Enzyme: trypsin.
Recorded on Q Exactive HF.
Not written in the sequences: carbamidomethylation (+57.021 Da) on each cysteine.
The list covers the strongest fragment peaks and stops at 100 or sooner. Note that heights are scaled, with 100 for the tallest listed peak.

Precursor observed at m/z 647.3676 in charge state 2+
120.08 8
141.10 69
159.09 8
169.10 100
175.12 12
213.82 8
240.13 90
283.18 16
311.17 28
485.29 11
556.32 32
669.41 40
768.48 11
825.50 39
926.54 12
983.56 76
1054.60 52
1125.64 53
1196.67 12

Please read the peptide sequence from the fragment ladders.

The precursor sits at m/z 647.3676 with charge 2+, so the neutral mass is 1292.721 Da.

In the y series, reading runs from the C-terminus and begins at water plus a proton (19.018):
y1 175.12: +156.10 = R
y? 485.29: +310.17 = residues not identified by this step
y? 556.32: +71.03 = A
y? 669.41: +113.09 = L/I
y? 768.48: +99.07 = V
y? 825.50: +57.02 = G
y? 926.54: +101.04 = T
y? 983.56: +57.02 = G
y? 1054.60: +71.04 = A
y? 1125.64: +71.04 = A
y? 1196.67: +71.03 = A
Intact peptide (MH+) less the final y ion: 97.06 = P

b ladder, read from the N-terminal end, beginning with a proton (1.007):
b2 169.10: +168.09 = a gap consistent with A + P
b3 240.13: +71.03 = A
b4 311.17: +71.04 = A

Partial sequence: PAAAGTGVLA<310.17>R. Each L may be isoleucine.

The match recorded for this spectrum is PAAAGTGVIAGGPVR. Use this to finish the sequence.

Gap 310.17 -> GGPV (310.164)
The peptide's calculated mass is 1292.720 Da.

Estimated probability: 99%
What each peak is:
b2	169.10
b3	240.13
y11	983.56
a2	141.10
y13	1125.64
y12	1054.60
y7	669.41
y9	825.50
y6	556.32
b4	311.17
a4	283.18
y10	926.54
y1	175.12
y14	1196.67
y8	768.48
y5	485.29